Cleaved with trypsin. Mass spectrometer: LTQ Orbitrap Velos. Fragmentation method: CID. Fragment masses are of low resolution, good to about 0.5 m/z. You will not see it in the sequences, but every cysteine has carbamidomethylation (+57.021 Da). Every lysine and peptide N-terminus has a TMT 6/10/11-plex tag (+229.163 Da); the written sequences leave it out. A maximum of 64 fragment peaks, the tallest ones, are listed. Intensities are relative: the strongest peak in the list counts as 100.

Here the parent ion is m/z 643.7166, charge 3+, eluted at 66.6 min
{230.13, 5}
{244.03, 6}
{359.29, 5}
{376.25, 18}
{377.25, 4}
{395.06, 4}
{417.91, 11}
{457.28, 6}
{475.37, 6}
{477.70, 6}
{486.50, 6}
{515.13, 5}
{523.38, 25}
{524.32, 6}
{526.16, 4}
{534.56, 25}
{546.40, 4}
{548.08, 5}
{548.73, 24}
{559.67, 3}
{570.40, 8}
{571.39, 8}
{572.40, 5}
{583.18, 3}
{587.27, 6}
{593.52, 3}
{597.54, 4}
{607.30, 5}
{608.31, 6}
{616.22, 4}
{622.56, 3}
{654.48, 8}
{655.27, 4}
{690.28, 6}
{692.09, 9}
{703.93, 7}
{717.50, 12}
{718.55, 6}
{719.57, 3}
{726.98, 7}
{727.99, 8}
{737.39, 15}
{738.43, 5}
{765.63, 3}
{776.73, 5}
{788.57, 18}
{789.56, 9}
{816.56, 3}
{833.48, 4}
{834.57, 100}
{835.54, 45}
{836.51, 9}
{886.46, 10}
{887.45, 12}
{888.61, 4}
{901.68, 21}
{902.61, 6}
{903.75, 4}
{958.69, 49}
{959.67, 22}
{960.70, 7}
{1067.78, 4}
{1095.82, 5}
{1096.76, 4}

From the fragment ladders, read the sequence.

Precursor (3+) at m/z 643.7166: neutral mass 1928.128 Da.

y ions read from the C-terminal end; the starting point is water plus a proton (19.018):
y1 376.25: +357.23 = K(+229.16)
y2 523.38: +147.13 = F
y3 622.56: +99.18 = V
y4 737.39: +114.83 = D
y5 834.57: +97.18 = P
From: last y ion; to: whole peptide (MH+); difference: 1094.57 = an unresolved gap

b ions: N-terminus first, starting mass one proton (1.007):
b2 457.28: +456.27 = possibly A + R, or L/I + N, or Q + V, after taking off the terminal +229.16
b3 570.40: +113.12 = L/I
b4 717.50: +147.10 = F
b5 788.57: +71.07 = A
b6 901.68: +113.11 = L/I
b7 958.69: +57.01 = G
b8 1095.82: +137.13 = H

Reading, N- to C-terminus: <456.27>LFALGHPDVFK (unresolved stretches are given as masses). L = Leu or Ile.

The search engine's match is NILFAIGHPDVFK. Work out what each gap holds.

456.27 Da is [TMT6plex]-NI, whose residues add up to 456.290.
The whole peptide comes to 1928.129 Da, against 1928.128 measured.

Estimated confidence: near certain, 99%
Fragment assignments: 376.25 y1; 523.38 y2; 622.56 y3; 737.39 y4; 834.57 y5; 417.91 y5++; 486.50 y6++; 457.28 b2; 570.40 b3; 717.50 b4; 788.57 b5; 901.68 b6; 958.69 b7; 1095.82 b8; 548.73 b8++; 654.48 b10++; 703.93 b11++; 816.56 y5-H2O; 377.25 y1 isotope; 524.32 y2 isotope; 718.55 b4 isotope; 738.43 y4 isotope; 789.56 b5 isotope; 835.54 y5 isotope; 902.61 b6 isotope; 959.67 b7 isotope; 1096.76 b8 isotope